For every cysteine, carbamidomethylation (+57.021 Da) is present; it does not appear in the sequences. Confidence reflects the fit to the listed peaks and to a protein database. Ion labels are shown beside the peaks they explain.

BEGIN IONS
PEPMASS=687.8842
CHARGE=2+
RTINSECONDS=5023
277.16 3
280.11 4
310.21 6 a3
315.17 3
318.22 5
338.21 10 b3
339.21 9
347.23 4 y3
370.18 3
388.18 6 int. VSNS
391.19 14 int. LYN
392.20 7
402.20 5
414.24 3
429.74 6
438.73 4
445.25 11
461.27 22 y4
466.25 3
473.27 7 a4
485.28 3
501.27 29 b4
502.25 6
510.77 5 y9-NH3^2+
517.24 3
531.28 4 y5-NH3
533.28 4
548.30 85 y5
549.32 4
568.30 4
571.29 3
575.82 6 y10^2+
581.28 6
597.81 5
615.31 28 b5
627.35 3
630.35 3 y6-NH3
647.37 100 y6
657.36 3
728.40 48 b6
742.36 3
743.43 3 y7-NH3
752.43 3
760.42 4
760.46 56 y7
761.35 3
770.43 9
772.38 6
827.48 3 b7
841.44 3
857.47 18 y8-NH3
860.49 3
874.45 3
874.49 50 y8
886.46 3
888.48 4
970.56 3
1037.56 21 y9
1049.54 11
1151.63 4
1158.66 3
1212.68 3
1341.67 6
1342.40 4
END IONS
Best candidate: (pyro)-QLLYNLVSNSLK [firm, 99%]
Modifications: cyclisation to pyroglutamate on the N-terminus
Molecular formula: C63H103N15O19
Precursor mass error: -1.2 ppm
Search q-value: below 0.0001
Taxon: Flavobacterium johnsoniae
Observed mass: 1373.754 Da
Stretches of unproven order: Q1-L2, S10-K12

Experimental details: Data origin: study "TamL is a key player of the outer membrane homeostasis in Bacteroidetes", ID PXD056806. This sample is of Flavobacterium johnsoniae origin. Conditions of this sample: medium: CYE medium. The protease here was trypsin. The measurements were made on timsTOF Pro.